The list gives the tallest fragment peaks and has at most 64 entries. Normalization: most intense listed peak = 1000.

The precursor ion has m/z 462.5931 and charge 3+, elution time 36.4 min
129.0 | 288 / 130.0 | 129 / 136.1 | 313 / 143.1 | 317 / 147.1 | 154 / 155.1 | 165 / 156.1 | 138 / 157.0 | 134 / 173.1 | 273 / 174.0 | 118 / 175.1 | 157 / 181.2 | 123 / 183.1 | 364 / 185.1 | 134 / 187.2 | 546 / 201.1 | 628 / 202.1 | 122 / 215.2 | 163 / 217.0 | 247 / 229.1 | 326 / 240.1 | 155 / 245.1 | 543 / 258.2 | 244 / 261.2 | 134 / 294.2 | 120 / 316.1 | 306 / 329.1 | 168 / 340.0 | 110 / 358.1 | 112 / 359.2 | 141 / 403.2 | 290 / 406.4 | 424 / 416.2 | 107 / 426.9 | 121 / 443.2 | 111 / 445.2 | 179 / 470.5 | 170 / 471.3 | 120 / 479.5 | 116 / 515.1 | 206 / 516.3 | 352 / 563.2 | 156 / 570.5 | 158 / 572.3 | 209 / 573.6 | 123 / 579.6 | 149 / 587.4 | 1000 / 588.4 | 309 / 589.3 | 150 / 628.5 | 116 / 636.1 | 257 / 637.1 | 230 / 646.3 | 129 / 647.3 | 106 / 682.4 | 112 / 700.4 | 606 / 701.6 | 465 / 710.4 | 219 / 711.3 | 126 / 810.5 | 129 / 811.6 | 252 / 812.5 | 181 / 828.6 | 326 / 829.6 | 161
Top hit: LDEAEQLALK(+14.02)GGK (0.45); alternatively LDEAEQIALK(+14.02)GGK (0.45)
Marked peaks (best match):
129.0 | 288 <y1-H2O> / 130.0 | 129 <n/a> / 136.1 | 313 <n/a> / 143.1 | 317 <n/a> / 147.1 | 154 <y1> / 155.1 | 165 <n/a> / 156.1 | 138 <n/a> / 157.0 | 134 <n/a> / 173.1 | 273 <n/a> / 174.0 | 118 <n/a> / 175.1 | 157 <n/a> / 181.2 | 123 <n/a> / 183.1 | 364 <n/a> / 185.1 | 134 <n/a> / 187.2 | 546 <n/a> / 201.1 | 628 <a2> / 202.1 | 122 <n/a> / 215.2 | 163 <n/a> / 217.0 | 247 <n/a> / 229.1 | 326 <b2> / 240.1 | 155 <n/a> / 245.1 | 543 <n/a> / 258.2 | 244 <n/a> / 261.2 | 134 <y3> / 294.2 | 120 <y6++> / 316.1 | 306 <n/a> / 329.1 | 168 <n/a> / 340.0 | 110 <n/a> / 358.1 | 112 <b3> / 359.2 | 141 <n/a> / 403.2 | 290 <y4> / 406.4 | 424 <n/a> / 416.2 | 107 <n/a> / 426.9 | 121 <n/a> / 443.2 | 111 <n/a> / 445.2 | 179 <n/a> / 470.5 | 170 <n/a> / 471.3 | 120 <n/a> / 479.5 | 116 <y9++> / 515.1 | 206 <y10++> / 516.3 | 352 <y5> / 563.2 | 156 <n/a> / 570.5 | 158 <n/a> / 572.3 | 209 <n/a> / 573.6 | 123 <n/a> / 579.6 | 149 <y11++> / 587.4 | 1000 <y6> / 588.4 | 309 <y6 M+1> / 589.3 | 150 <n/a> / 628.5 | 116 <n/a> / 636.1 | 257 <n/a> / 637.1 | 230 <n/a> / 646.3 | 129 <n/a> / 647.3 | 106 <n/a> / 682.4 | 112 <n/a> / 700.4 | 606 <y7> / 701.6 | 465 <n/a> / 710.4 | 219 <n/a> / 711.3 | 126 <n/a> / 810.5 | 129 <n/a> / 811.6 | 252 <n/a> / 812.5 | 181 <n/a> / 828.6 | 326 <y8> / 829.6 | 161 <y8 M+1>

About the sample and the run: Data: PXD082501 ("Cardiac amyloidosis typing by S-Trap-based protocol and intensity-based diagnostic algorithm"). The specimen is from Homo sapiens. Recorded for this sample: material: endomyocardial biopsy, amyloid-rich microdissected area; clinical group: cardiac amyloidosis; extract: S-Trap tryptic digest. Peptides were generated by digestion with trypsin. MS instrument: Orbitrap Fusion | fragmentation: HCD. Fragment m/z values are accurate only to about 0.5.